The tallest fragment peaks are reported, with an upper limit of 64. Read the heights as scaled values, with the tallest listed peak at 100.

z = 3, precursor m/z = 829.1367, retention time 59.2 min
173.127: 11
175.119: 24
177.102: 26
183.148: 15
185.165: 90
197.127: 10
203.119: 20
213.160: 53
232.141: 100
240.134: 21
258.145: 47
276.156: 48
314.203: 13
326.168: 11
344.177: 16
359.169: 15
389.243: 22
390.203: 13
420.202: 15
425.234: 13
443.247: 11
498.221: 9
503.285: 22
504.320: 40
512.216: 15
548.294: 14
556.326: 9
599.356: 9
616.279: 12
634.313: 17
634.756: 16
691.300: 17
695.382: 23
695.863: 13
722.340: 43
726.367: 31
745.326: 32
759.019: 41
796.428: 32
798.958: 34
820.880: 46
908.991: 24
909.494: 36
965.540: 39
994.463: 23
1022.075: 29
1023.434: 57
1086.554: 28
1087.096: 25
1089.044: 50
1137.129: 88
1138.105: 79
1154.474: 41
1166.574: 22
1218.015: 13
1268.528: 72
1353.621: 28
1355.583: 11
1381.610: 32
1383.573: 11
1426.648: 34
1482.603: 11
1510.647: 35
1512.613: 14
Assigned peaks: 185.165 -> a2; 213.160 -> b2; 314.203 -> b3; 420.202 -> y4; 425.234 -> b4-H2O; 443.247 -> b4; 548.294 -> y5; 556.326 -> b5; 908.991 -> y16^2; 909.494 -> b8-NH3; 965.540 -> y17^2; 1022.075 -> y18^2; 1137.129 -> y20^2
Top candidate: VLTELLEQERLKATEAIKESGK
Est. probability: 90%
Calculated monoisotopic mass: 2484.3799 Da; Mass error: +3.4 ppm; Bond coverage: 7 of 21; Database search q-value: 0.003; Protein: Treacle protein (Tcof1, O08784); Residues: 1162-1183; Organism: Mus musculus; Order not shown by the fragments: V1-L2, E7-I17, E19-K22
Further peaks fit a co-eluting peptide: MDRNVEMFMNIEK, 2+, precursor 828.88. Ions: 276.156 -> y2; 745.326 -> b6; 1023.434 -> b8; 1154.474 -> b9; 1510.647 -> b12

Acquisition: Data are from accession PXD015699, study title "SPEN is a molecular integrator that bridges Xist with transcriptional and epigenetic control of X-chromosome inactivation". Species of origin: Mus musculus. Sample details: material: nuclear extract; extract: GFP-trap immunoprecipitate. Proteolytic enzyme: trypsin. Fragmentation by HCD; spectra measured on Q Exactive HF-X.